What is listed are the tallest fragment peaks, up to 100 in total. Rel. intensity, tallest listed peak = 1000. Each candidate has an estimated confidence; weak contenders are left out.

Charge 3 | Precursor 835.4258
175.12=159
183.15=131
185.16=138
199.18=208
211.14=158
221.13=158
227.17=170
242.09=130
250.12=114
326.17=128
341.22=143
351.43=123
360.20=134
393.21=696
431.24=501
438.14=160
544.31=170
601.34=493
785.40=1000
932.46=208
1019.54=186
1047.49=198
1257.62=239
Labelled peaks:
175.12 y1 +R
360.20 y3 +GQ
431.24 y4 +A
601.34 y6 +GI
932.46 y8 +EW[Oxidation]
1047.49 y9 +D
1257.62 y11 +PL
227.17 b2 +LI
341.22 b3 +N
199.18 a2
183.15 PL-CO internal
211.14 PL internal
326.17 PLD internal
438.14 NYC[Carbamidomethyl] internal
Peptide call: LINYC[Carbamidomethyl]LVVGGTGPLDEW[Oxidation]GIAGQR, 40%

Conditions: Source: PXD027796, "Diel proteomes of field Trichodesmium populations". Experimental condition: organism: Trichodesmium; material: colonies of mixed morphology; setting: open ocean surface, subtropical Atlantic; extract: SDS protein extract, tryptic digest. The peptides result from digestion with trypsin. What were the spectra measured on? Q Exactive HF.